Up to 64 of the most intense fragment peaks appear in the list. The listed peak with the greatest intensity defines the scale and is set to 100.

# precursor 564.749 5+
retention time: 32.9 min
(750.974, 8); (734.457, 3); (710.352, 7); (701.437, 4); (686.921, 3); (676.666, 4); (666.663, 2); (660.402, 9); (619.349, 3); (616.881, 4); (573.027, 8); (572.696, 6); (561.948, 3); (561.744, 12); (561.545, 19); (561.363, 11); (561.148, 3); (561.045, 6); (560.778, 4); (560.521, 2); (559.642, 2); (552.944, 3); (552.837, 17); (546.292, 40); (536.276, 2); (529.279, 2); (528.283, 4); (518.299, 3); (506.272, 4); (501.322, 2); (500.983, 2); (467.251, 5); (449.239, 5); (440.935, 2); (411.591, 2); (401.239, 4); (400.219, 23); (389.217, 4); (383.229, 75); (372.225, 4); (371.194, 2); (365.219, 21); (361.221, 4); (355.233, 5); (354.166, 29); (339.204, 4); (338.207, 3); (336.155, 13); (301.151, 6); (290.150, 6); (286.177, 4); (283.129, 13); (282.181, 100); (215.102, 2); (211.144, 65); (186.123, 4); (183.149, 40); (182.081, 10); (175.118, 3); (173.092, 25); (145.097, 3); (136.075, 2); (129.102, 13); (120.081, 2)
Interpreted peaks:
y1 175.118
y9²⁺ 552.837
y10²⁺ 616.881
y10³⁺ 411.591
y11²⁺ 660.402
y18³⁺ 701.437
y19³⁺ 734.457
b4 506.272
b5 619.349
b12²⁺ 686.921
b13²⁺ 750.974
b13³⁺ 500.983
b15³⁺ 572.696
precursor-H2O⁵⁺ 561.148
imm. Y 136.075
b13³⁺ 13C 501.322
b15³⁺ 13C 573.027
Top candidate: RYSVIVKSRGIIKSKGYILQAKRR, fairly confident, 90%
PTMs: none | Monoisotopic mass: 2818.7134 Da | Bonds covered: 8 of 23 | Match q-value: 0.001 | Organism: Homo sapiens | Residues whose order the peaks leave open: R1-V4, K7-I12, G16-R23

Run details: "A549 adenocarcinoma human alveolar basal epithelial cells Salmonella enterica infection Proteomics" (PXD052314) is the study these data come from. Species listed for the study: Escherichia coli and Homo sapiens. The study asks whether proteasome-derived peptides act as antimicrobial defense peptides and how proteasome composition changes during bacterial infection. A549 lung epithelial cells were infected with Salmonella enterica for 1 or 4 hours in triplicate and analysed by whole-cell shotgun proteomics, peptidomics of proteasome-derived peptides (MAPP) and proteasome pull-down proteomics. Sample conditions: strain: A549; material: cells. Proteolytic digestion was not part of the sample preparation. Precursors were fragmented using HCD; instrument: Orbitrap Exploris 480.